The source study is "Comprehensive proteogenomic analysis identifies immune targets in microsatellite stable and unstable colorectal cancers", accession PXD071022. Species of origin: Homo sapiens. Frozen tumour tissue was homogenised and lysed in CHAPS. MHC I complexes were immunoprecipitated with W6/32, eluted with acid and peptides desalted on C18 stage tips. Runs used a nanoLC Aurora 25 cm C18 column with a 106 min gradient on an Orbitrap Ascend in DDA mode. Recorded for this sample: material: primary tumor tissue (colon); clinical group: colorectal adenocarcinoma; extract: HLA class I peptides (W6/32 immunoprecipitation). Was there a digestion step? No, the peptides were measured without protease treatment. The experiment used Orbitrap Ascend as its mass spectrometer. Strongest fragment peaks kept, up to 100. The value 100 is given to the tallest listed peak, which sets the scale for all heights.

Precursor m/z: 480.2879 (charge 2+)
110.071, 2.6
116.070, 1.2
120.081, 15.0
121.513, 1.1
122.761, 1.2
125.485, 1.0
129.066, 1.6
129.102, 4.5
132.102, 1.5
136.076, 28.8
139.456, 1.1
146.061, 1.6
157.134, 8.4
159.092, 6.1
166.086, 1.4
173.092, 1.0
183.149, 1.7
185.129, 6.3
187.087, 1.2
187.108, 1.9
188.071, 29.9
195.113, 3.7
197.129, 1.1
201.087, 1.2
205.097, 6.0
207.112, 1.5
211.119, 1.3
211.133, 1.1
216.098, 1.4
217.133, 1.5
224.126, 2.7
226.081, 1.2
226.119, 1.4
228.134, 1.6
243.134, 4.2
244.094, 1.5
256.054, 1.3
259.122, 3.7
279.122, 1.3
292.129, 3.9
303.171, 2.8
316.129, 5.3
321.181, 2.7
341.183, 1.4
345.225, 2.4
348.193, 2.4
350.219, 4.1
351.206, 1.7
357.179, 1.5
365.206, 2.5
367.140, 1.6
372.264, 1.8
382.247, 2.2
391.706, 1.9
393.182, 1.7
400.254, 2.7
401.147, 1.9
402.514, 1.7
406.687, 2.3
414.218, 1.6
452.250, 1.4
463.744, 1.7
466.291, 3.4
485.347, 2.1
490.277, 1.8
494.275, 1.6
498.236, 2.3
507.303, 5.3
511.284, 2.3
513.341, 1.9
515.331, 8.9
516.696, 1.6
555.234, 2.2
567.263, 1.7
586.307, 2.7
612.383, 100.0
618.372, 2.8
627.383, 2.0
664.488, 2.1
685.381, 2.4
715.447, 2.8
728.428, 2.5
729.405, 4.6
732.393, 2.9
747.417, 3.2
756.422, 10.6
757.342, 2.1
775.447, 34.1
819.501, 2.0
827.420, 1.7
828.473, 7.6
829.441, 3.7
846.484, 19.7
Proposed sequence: IAYPAVRGL - 0.99
Modified residues: none; Elemental formula: C45H74N12O11; Monoisotopic mass: 958.5600 Da; Precursor mass error: +1.3 ppm; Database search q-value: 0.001
Ion assignments: 132.102 (y1), 136.076 (imm. Y), 157.134 (a2), 185.129 (b2), 345.225 (y3), 348.193 (b3), 515.331 (y5), 612.383 (y6), 775.447 (y7), 828.473 (b8), 846.484 (y8)